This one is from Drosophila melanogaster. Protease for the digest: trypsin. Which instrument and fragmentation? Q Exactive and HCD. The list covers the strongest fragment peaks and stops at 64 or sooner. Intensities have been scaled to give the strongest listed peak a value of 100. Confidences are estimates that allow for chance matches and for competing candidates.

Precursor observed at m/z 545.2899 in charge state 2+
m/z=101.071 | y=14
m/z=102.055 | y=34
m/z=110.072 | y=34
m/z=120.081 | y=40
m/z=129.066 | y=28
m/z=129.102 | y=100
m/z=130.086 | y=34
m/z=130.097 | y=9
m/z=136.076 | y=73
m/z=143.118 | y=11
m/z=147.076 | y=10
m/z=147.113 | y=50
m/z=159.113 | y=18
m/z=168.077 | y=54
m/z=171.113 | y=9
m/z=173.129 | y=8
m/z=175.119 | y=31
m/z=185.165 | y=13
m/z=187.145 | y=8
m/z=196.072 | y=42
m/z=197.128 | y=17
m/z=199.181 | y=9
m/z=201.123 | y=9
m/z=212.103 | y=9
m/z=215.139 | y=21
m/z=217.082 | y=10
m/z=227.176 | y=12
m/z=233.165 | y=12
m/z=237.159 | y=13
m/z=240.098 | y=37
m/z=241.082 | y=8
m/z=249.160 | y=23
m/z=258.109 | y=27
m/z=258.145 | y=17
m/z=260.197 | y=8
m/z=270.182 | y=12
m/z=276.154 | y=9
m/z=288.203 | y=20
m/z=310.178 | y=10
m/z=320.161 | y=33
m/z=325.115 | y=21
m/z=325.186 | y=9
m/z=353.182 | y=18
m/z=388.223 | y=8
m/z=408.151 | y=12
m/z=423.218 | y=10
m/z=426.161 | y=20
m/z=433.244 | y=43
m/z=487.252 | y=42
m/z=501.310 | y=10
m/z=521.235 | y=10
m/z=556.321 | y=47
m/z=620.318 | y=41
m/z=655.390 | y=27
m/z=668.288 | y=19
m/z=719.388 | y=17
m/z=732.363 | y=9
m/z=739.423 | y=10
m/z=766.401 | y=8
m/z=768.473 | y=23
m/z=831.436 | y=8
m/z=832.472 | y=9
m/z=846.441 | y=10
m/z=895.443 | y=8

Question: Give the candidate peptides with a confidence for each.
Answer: EQLVGLM[Oxidation]QR
Estimated probability: 99%

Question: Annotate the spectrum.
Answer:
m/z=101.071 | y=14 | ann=imm. Q
m/z=102.055 | y=34 | ann=a1
m/z=110.072 | y=34 | ann=unknown
m/z=120.081 | y=40 | ann=unknown
m/z=129.066 | y=28 | ann=unknown
m/z=129.102 | y=100 | ann=unknown
m/z=130.086 | y=34 | ann=unknown
m/z=130.097 | y=9 | ann=unknown
m/z=136.076 | y=73 | ann=unknown
m/z=143.118 | y=11 | ann=unknown
m/z=147.076 | y=10 | ann=unknown
m/z=147.113 | y=50 | ann=unknown
m/z=159.113 | y=18 | ann=unknown
m/z=168.077 | y=54 | ann=unknown
m/z=171.113 | y=9 | ann=unknown
m/z=173.129 | y=8 | ann=unknown
m/z=175.119 | y=31 | ann=y1
m/z=185.165 | y=13 | ann=unknown
m/z=187.145 | y=8 | ann=unknown
m/z=196.072 | y=42 | ann=unknown
m/z=197.128 | y=17 | ann=unknown
m/z=199.181 | y=9 | ann=unknown
m/z=201.123 | y=9 | ann=unknown
m/z=212.103 | y=9 | ann=unknown
m/z=215.139 | y=21 | ann=unknown
m/z=217.082 | y=10 | ann=unknown
m/z=227.176 | y=12 | ann=unknown
m/z=233.165 | y=12 | ann=unknown
m/z=237.159 | y=13 | ann=unknown
m/z=240.098 | y=37 | ann=b2-H2O
m/z=241.082 | y=8 | ann=b2-NH3
m/z=249.160 | y=23 | ann=unknown
m/z=258.109 | y=27 | ann=b2
m/z=258.145 | y=17 | ann=unknown
m/z=260.197 | y=8 | ann=unknown
m/z=270.182 | y=12 | ann=unknown
m/z=276.154 | y=9 | ann=unknown
m/z=288.203 | y=20 | ann=unknown
m/z=310.178 | y=10 | ann=unknown
m/z=320.161 | y=33 | ann=unknown
m/z=325.115 | y=21 | ann=unknown
m/z=325.186 | y=9 | ann=unknown
m/z=353.182 | y=18 | ann=b3-H2O
m/z=388.223 | y=8 | ann=unknown
m/z=408.151 | y=12 | ann=unknown
m/z=423.218 | y=10 | ann=unknown
m/z=426.161 | y=20 | ann=unknown
m/z=433.244 | y=43 | ann=unknown
m/z=487.252 | y=42 | ann=unknown
m/z=501.310 | y=10 | ann=unknown
m/z=521.235 | y=10 | ann=unknown
m/z=556.321 | y=47 | ann=y5-CH4SO
m/z=620.318 | y=41 | ann=y5
m/z=655.390 | y=27 | ann=y6-CH4SO
m/z=668.288 | y=19 | ann=unknown
m/z=719.388 | y=17 | ann=y6
m/z=732.363 | y=9 | ann=unknown
m/z=739.423 | y=10 | ann=unknown
m/z=766.401 | y=8 | ann=unknown
m/z=768.473 | y=23 | ann=y7-CH4SO
m/z=831.436 | y=8 | ann=unknown
m/z=832.472 | y=9 | ann=y7
m/z=846.441 | y=10 | ann=unknown
m/z=895.443 | y=8 | ann=unknown

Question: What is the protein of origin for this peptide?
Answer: RNA helicase (l(2)37Cb, Q9VIZ3), residues 769 to 777.

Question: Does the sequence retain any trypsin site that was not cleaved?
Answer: It has none.

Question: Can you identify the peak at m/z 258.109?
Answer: What appears at m/z 258.109 is b2, namely the first 2 residues (EQ), charge 1+.

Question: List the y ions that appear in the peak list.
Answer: y1, y5, y6 and y7.